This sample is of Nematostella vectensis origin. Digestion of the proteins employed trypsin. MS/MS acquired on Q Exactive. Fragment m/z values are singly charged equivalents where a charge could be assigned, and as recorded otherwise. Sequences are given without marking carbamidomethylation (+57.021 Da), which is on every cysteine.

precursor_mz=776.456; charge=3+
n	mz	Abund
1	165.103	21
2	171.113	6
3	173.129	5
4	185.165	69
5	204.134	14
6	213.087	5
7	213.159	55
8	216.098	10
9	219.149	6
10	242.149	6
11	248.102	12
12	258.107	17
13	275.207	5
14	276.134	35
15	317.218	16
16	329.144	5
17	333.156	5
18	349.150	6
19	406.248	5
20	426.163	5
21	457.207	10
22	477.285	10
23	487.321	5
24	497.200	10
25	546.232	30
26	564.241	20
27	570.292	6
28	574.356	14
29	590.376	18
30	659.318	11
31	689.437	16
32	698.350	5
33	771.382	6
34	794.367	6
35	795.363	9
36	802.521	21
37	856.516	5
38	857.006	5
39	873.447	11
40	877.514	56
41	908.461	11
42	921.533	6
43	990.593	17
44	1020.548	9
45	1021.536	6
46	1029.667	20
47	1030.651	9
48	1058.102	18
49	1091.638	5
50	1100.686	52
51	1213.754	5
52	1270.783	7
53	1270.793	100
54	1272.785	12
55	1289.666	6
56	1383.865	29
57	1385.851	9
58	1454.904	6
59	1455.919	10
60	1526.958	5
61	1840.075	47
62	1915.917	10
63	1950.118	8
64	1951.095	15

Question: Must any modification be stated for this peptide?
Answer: Nope.

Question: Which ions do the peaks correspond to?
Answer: y2 = 275.207, y3 = 406.248, y4 = 477.285, y5 = 590.376, y6 = 689.437, y7 = 802.521, y10 = 1100.686, y12 = 1270.793, y13 = 1383.865, y14 = 1454.904, y17^2 = 856.516, y19 = 1840.075, y21^2 = 1058.102, b2 = 213.159, b9 = 873.447, y20-18 = 1950.118, y20-17 = 1951.095, a2 = 185.165, internal IG = 171.113, internal AIG = 242.149, internal AGE = 258.107, internal FQ = 276.134, internal AGEA = 329.144, internal FQG = 333.156, y14 iso1 = 1455.919

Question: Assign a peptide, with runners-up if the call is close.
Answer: IVFQGAGEAAIGIANLLVLAMKK 99%